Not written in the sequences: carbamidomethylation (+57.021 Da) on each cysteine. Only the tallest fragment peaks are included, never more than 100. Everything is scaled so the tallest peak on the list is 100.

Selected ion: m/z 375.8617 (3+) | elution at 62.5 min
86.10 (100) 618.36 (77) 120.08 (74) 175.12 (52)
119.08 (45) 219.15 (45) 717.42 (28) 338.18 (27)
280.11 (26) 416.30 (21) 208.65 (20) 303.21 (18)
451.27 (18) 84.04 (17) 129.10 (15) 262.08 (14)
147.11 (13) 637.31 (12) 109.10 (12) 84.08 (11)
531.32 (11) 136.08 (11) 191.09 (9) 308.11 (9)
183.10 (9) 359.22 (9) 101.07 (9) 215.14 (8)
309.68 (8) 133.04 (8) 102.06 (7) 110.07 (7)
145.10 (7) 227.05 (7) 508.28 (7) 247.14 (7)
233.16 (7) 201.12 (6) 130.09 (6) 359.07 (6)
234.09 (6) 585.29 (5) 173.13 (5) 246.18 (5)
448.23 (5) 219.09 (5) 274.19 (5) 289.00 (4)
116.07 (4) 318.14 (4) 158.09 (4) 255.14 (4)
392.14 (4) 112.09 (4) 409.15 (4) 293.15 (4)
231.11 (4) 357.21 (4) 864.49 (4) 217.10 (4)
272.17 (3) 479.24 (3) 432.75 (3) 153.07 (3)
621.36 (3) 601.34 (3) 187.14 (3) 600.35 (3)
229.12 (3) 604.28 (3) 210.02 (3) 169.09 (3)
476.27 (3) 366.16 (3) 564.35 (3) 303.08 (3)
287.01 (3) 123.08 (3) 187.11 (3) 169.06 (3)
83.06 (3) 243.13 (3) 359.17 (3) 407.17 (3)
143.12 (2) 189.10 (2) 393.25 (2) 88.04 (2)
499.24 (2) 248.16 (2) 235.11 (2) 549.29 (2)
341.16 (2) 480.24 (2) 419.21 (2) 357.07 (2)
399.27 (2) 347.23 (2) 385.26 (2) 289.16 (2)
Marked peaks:
- 175.12: y1+ +R
- 303.21: y2+ +K
- 416.30: y3+ +L
- 208.65: y3++
- 531.32: y4+ +D
- 618.36: y5+ +S
- 309.68: y5++
- 717.42: y6+ +V
- 359.22: y6++
- 864.49: y7+ +F
- 432.75: y7++
- 262.08: b2+ +TC
- 409.15: b3+ +F
- 158.09: y1-NH3+
- 399.27: y3-NH3+
- 600.35: y5-H2O+
- 234.09: a2+
- 187.11: internal-VS
- 201.12: internal-DL-CO
- 219.15: internal-FV-CO
- 229.12: internal-DL
- 247.14: internal-FV
- 280.11: internal-CF-CO
- 308.11: internal-CF
- 357.21: internal-DLK
- 407.17: internal-CFV
- 84.08: imm. K-NH3
- 86.10: imm. L/I
- 88.04: imm. D
- 112.09: imm. R-NH3
- 120.08: imm. F
- 133.04: imm. C(cam)
Shortlist:
* TCFVSDLKR 99%
Modified residues: only the fixed ones
Chemical formula: C48H80N14O15S
Monoisotopic mass: 1124.5648 Da
Precursor mass error: -1.4 ppm
Intensity explained: 59%
Cleavages seen: 7 of 8
Protein: Actin-related protein 10 (Actr10, Q9QZB7)
Location: 214-222
Taxon: Mus musculus
Stretches of unproven order: T1-C2

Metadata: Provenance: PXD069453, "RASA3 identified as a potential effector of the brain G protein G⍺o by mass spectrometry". The sample was taken from Mus musculus. Sample conditions: material: whole brain lysate immunoprecipitate; treatment: anti-Gαo IP, GDP; dose: 100 µM nucleotide; extract: gel plug in-gel tryptic digest. Peptides were generated by digestion with trypsin. The mass spectrometer was Q Exactive Plus.